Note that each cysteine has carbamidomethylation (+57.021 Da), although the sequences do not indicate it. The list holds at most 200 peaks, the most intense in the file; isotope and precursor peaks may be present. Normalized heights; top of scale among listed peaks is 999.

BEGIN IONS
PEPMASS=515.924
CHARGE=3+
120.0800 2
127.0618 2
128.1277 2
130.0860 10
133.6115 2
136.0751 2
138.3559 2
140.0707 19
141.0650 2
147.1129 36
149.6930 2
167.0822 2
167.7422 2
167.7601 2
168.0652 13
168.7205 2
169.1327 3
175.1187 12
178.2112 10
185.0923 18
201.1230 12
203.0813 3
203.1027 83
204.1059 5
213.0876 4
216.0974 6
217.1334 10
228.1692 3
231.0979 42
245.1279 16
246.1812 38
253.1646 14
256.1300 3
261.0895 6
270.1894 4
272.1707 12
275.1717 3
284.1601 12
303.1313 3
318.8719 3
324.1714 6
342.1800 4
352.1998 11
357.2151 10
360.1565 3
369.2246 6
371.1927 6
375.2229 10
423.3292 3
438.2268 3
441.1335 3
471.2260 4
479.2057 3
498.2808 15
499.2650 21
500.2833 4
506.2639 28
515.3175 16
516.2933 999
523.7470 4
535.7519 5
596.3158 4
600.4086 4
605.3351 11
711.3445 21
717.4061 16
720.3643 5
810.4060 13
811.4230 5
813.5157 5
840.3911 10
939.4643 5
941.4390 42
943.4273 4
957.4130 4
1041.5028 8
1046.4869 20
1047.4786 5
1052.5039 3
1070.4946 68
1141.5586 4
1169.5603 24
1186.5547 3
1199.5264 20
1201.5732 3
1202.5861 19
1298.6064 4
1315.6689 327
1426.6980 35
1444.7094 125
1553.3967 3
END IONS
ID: TELRPGGDDVMEVK (very high, 99%)
PTMs: none; Monoisotopic mass: 1544.7505 Da; Bonds covered: 10 of 13; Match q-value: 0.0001; Protein: Protein ELYS isoform X1 (LOC113497343, A0A7E5VWF4); Position in protein: 1415-1428; Species: Trichoplusia ni; Precursor neutral mass: 1544.750 Da
Peak assignments:
ion	m/z
y12	1315.67
y13	1444.71
a2	203.10
b9	941.44
b2	231.10
y2	246.18
y1	147.11
y13-H2O	1426.70
y4	506.26
y10	1046.49
y11	1202.59
y5	605.34
y3	375.22
y3-H2O	357.22
y1-NH3	130.09
int. ME	261.09
y6	720.36
a2 isotope	204.11
b4	500.28
b9^2	471.23
b2-H2O	213.09
y10^2	523.75
int. VME	360.16
y2-H2O	228.17

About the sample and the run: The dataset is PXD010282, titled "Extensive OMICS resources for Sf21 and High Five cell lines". The study covers Spodoptera frugiperda and Trichoplusia ni. Sample conditions: strain: High Five; material: cells; extract: tryptic peptides, high pH reversed-phase prefractionated; method: MaxQuant Andromeda peak list, HCD FTMS. Protein cleavage by trypsin. Where isotope peaks gave a fragment's charge, it was converted to its singly charged m/z.